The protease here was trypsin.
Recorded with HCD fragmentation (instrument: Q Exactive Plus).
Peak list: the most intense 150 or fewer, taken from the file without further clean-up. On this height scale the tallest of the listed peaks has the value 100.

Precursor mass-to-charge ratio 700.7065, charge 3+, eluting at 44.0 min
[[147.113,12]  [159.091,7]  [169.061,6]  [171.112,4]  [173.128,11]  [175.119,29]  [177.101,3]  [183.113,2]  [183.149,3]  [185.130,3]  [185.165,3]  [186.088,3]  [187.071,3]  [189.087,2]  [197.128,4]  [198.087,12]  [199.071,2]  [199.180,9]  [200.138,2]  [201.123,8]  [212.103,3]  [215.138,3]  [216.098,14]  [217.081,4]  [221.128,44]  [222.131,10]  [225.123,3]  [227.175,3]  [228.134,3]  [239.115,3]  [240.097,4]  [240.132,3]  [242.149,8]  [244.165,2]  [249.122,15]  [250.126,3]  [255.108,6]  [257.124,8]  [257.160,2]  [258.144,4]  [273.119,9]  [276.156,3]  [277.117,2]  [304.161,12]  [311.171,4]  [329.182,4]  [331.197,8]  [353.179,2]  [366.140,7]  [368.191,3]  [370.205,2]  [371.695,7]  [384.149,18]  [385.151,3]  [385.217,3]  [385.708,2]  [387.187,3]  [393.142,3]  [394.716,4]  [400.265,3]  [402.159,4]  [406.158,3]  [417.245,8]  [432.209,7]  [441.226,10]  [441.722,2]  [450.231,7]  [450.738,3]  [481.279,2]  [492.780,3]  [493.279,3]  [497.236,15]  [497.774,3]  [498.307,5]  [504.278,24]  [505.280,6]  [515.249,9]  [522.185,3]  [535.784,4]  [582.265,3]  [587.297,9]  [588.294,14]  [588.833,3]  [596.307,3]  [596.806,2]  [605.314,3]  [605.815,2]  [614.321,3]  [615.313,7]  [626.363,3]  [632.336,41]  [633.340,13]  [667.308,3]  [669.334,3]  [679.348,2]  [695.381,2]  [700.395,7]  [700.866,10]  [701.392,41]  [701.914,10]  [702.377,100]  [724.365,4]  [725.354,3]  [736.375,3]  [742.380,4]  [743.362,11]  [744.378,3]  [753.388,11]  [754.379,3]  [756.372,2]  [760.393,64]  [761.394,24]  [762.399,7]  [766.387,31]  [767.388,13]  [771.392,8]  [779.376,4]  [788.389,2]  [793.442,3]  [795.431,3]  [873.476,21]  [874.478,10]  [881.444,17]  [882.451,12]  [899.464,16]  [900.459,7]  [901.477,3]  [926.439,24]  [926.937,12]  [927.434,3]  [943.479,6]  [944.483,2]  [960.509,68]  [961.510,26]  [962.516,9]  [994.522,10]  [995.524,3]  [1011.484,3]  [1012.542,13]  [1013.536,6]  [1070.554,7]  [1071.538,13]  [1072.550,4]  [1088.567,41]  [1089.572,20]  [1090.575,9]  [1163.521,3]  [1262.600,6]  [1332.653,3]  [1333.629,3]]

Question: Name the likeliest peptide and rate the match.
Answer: EGSQLKQQIQSIQQSIER
Confidence: high

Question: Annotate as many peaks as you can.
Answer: 169.06 [b2-H2O]; 173.13 [internal SI-CO]; 175.12 [y1]; 183.11 [internal SI-H2O]; 187.07 [b2]; 198.09 [internal SQ-H2O]; 201.12 [internal SI]; 216.10 [internal SQ]; 242.15 [internal QL]; 255.11 [internal GSQ-H2O]; 257.12 [internal QQ]; 257.16 [internal KQ]; 273.12 [internal GSQ]; 304.16 [y2]; 311.17 [internal SQL-H2O]; 329.18 [internal SQL]; 370.21 [internal QQI]; 371.70 [y6-H2O 2+]; 384.15 [b4-H2O]; 385.15 [b4-H2O iso1]; 385.22 [internal KQQ]; 402.16 [b4]; 417.25 [y3]; 441.23 [b8-H2O 2+]; 441.72 [b8-NH3 2+]; 450.23 [b8 2+]; 497.24 [b5-H2O]; 497.77 [b9-H2O 2+]; 498.31 [internal QLKQ]; 504.28 [y4]; 505.28 [y4 iso1]; 515.25 [b5]; 535.78 [y9-H2O 2+]; 605.31 [b11-H2O 2+]; 605.82 [b11-H2O 2+ iso1]; 614.32 [b11 2+]; 615.31 [y5-NH3]; 632.34 [y5]; 633.34 [y5 iso1]; 742.38 [y6-H2O]; 743.36 [y6-NH3]; 753.39 [b7-H2O]; 754.38 [b7-NH3]; 760.39 [y6]; 761.39 [y6 iso1]; 762.40 [y6 iso2]; 771.39 [b7]; 793.44 [y13 2+]; 873.48 [y7]; 874.48 [y7 iso1]; 881.44 [b8-H2O]; 882.45 [b8-H2O iso1]; 899.46 [b8]; 900.46 [b8 iso1]; 943.48 [y8-NH3]; 944.48 [y8-NH3 iso1]; 960.51 [y8]; 961.51 [y8 iso1]; 962.52 [y8 iso2]; 994.52 [b9-H2O]; 995.52 [b9-H2O iso1]; 1012.54 [b9]; 1013.54 [b9 iso1]; 1070.55 [y9-H2O]; 1071.54 [y9-NH3]; 1072.55 [y9-NH3 iso1]; 1088.57 [y9]; 1089.57 [y9 iso1]; 1090.58 [y9 iso2]